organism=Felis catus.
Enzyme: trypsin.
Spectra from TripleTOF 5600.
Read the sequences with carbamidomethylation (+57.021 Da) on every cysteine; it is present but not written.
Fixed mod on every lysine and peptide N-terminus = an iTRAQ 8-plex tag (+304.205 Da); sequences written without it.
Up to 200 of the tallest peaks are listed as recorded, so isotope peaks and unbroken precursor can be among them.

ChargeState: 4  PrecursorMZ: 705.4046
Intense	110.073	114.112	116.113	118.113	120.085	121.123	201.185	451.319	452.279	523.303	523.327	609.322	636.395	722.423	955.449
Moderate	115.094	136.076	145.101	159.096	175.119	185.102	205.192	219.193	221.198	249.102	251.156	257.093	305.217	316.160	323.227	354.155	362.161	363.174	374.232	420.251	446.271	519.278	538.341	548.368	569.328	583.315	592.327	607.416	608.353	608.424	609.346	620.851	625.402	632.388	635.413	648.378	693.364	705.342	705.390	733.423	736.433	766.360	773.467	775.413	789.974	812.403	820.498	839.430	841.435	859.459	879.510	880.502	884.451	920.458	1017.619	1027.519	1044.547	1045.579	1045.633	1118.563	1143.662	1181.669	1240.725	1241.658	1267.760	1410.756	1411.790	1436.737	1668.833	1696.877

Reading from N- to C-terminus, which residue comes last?
It is arginine (R).

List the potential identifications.
FALPSPQHILGLPVGQHIYLSAR, very high

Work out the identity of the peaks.
175.119 (y1); 446.271 (y4); 609.346 (y5); 722.423 (y6); 1044.547 (y9); 620.851 (y11^2); 452.279 (b1); 523.327 (b2); 636.395 (b3); 820.498 (b5); 1045.579 (b7); 648.378 (b9^2); 733.423 (b11^2); 789.974 (b12^2); 316.160 (y3-NH3); 1027.519 (y9-NH3); 583.315 (b8-NH3^2); 879.510 (b14-NH3^2); 110.073 (imm(H)); 136.076 (imm(Y)); 114.112 (tag reporter); 116.113 (tag reporter); 118.113 (tag reporter)

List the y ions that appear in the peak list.
y1, y4, y5, y6, y9 and y11.

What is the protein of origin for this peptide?
NADH-cytochrome b5 reductase (CYB5R3, A0A1W7GKK0), residues 39 to 61 (not unique: other genes encoding it, 1).

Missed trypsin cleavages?
No missed cleavages.

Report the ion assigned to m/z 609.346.
Assignment for m/z 609.346: y5, i.e. the last 5 residues (YLSAR), charge 1+.